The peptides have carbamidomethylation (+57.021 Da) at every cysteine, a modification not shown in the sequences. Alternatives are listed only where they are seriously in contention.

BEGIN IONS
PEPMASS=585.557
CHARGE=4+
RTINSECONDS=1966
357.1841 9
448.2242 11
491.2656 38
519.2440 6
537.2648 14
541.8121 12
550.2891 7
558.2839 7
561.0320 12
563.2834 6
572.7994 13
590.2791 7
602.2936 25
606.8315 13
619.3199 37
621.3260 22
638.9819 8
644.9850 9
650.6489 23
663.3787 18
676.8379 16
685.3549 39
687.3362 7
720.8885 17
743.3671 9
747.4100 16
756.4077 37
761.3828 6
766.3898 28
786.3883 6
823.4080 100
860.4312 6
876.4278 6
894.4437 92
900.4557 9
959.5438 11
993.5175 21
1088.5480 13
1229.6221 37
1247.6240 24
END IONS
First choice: GVQYLNEIKDSVVAGFQWASK (confidence 90%)
Mods: none
Chemical formula: C107H163N27O32
Monoisotopic mass: 2338.1957 Da
Share of listed intensity explained: 56%
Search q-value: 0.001
Observed mass: 2338.199 Da
Residues the ladder does not order: G1-Y4, L5-S11, W18-K21
Peak assignments:
448.22 b4
491.27 y4
602.29 y5-NH3
619.32 y5
766.39 y6
786.39 b7-H2O
823.41 y7
876.43 y8-H2O
894.44 y8
900.46 b8-NH3
993.52 y9
1088.55 b20-NH3^2
1229.62 b11-H2O
1247.62 b11

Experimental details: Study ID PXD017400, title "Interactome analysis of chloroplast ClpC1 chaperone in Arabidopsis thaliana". The sample originates from Arabidopsis thaliana. The proteins had been digested by trypsin. Source instrument: Q Exactive.